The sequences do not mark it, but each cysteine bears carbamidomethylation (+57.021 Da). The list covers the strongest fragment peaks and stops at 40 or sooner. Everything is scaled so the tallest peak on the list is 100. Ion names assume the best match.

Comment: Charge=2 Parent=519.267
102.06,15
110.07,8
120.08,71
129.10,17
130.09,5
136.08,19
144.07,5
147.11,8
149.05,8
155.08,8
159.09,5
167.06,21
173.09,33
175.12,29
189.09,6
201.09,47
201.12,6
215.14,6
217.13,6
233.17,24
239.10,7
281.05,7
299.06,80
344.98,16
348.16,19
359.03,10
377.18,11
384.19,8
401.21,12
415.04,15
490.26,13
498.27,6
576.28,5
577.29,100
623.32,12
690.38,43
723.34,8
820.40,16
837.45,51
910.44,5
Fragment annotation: [(175.12, "y1"), (377.18, "y3"), (490.26, "y4"), (577.29, "y5"), (690.38, "y6"), (837.45, "y7"), (201.09, "b2"), (348.16, "b3"), (173.09, "a2"), (201.12, "int(IS)"), (102.06, "immonium E"), (120.08, "immonium F")]
Ranking:
- AEFISLSDR (99%)
Molecular formula: C45H72N12O16 | Cleavages seen: 6 of 8 | Protein's organism: Trypanosoma brucei | Residues the ladder does not order: A1-E2, S7-D8

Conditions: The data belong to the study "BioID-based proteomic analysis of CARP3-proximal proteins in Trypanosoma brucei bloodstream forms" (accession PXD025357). Material from Trypanosoma brucei was analysed. The digest was prepared with trypsin. Instrument used: Q Exactive. Fragments with a clear isotope pattern were recalculated as singly charged ions.